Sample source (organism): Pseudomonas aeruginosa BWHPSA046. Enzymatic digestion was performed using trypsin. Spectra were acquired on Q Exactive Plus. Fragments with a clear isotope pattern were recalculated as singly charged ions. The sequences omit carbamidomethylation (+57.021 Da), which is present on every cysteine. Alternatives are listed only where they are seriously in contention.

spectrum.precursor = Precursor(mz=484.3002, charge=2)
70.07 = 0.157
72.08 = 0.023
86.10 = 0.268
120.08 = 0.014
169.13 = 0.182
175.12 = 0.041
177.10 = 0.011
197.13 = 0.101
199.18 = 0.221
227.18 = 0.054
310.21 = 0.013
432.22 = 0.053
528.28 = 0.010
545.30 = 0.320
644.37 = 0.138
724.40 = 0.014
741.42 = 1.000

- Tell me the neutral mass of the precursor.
  From (m/z − 1.00728) × 2 we get 966.586 Da.

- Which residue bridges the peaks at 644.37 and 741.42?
  For a gap of 97.05, the match is proline (P), with residue mass 97.05.

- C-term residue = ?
  Arginine, symbol R.

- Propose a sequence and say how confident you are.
  #1 LLPVLQER (confident, 99%)

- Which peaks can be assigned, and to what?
  70.07: imm(P) | 72.08: imm(V) | 86.10: imm(L/I) | 169.13: internal PV-CO | 175.12: y(1) | 197.13: internal PV | 199.18: a(2) | 227.18: b(2) | 310.21: internal LPV | 432.22: y(3) | 528.28: y(4)-NH3 | 545.30: y(4) | 644.37: y(5) | 724.40: y(6)-NH3 | 741.42: y(6)

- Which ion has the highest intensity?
  m/z 741.42 is identified as y(6), representing the last 6 residues (PVLQER), charge 1+.

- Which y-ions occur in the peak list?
  y1, y3, y4, y5 and y6.